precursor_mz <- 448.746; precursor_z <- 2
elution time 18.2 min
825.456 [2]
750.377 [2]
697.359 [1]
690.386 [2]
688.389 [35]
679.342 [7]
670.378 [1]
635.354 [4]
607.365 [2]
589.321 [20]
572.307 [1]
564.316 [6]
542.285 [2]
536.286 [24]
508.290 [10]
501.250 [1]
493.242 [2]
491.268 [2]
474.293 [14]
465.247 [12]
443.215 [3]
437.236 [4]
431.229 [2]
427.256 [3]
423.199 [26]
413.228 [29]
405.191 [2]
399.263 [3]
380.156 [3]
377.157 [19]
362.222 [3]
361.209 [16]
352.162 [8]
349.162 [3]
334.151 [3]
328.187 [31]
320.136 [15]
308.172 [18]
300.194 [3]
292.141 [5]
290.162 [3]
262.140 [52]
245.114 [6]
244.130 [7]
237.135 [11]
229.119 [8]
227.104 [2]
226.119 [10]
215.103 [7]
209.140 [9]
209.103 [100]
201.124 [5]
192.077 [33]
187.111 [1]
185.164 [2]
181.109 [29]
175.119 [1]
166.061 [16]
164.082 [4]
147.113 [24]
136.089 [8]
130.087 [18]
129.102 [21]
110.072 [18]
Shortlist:
1. AHVDLVDK, 99%
Chemical formula: C39H65N11O13
Intensity explained: 77%
Annotation: 209.103: b2, 262.140: y2, 688.389: y6, 328.187: VDL internal, 181.109: a2, 413.228: y7 2+, 423.199: b4, 147.113: y1, 536.286: b5, 129.102: y1-H2O, 589.321: y5, 110.072: immonium H, 130.087: y1-NH3, 308.172: b3, 361.209: y3, 474.293: y4, 465.247: HVDL internal, 237.135: HV internal, 508.290: a5, 209.140: HV-CO internal, 352.162: HVD internal, 229.119: DL internal, 244.130: y2-H2O, 215.103: VD internal, 245.114: y2-NH3, 201.124: DL-CO internal, 635.354: b6, 427.256: VDLV internal, 443.215: DLVD internal, 290.162: b3-H2O, 825.456: y7, 750.377: b7, 405.191: b4-H2O, 670.378: y6-H2O

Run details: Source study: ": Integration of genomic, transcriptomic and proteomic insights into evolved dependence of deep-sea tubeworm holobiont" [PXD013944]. Sample details: organism: Paraescarpia echinospica with endosymbiont; material: trophosome; setting: deep-sea cold seep. The proteins were cleaved with trypsin. The mass spectrometer used for acquisition was LTQ Orbitrap.